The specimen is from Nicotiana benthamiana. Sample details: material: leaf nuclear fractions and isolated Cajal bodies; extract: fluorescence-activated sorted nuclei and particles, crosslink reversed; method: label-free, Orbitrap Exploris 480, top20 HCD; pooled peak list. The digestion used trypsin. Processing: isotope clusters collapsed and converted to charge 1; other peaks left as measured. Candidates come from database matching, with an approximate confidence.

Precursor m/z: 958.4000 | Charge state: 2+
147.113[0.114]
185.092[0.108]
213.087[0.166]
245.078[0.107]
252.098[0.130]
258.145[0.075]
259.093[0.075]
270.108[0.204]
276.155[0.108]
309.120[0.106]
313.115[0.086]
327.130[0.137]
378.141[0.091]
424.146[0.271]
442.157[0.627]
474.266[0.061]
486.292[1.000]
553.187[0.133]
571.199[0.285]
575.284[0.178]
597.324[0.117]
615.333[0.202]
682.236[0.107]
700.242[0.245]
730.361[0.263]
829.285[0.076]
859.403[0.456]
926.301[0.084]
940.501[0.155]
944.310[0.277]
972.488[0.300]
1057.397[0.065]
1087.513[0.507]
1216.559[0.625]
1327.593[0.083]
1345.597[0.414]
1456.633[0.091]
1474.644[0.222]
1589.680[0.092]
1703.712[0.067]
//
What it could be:
  [+26.0157]-EGGGDEEEDLEDEPLEK (90%)
PTMs: an acetaldehyde adduct on the N-terminus | Mass error: +0.0 ppm | Matched intensity: 93% | Backbone bonds with an ion: 14 of 16 | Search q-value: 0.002 | Protein: UBP1-associated protein 2B-like (LOC104223859, A0A1U7W8Y9) | Precursor neutral mass: 1914.785 Da
Identified fragments: 486.292 y4 | 442.157 b5 | 1216.559 y10 | 1087.513 y9 | 859.403 y7 | 1345.597 y11 | 972.488 y8 | 571.199 b6 | 944.310 b9 | 424.146 b5-H2O | 730.361 y6 | 700.242 b7 | 1474.644 y12 | 270.108 b3 | 615.333 y5 | 213.087 b2 | 327.130 b4 | 553.187 b6-H2O | 252.098 b3-H2O | 597.324 y5-H2O | 147.113 y1 | 276.155 y2 | 185.092 a2 | 682.236 b7-H2O | 245.078 DE internal | 309.120 b4-H2O | 1589.680 y13 | 1456.633 y12-H2O | 926.301 b9-H2O | 1327.593 y11-H2O | 829.285 b8 | 258.145 y2-H2O | 259.093 EE internal | 1703.712 y15 | 1057.397 b10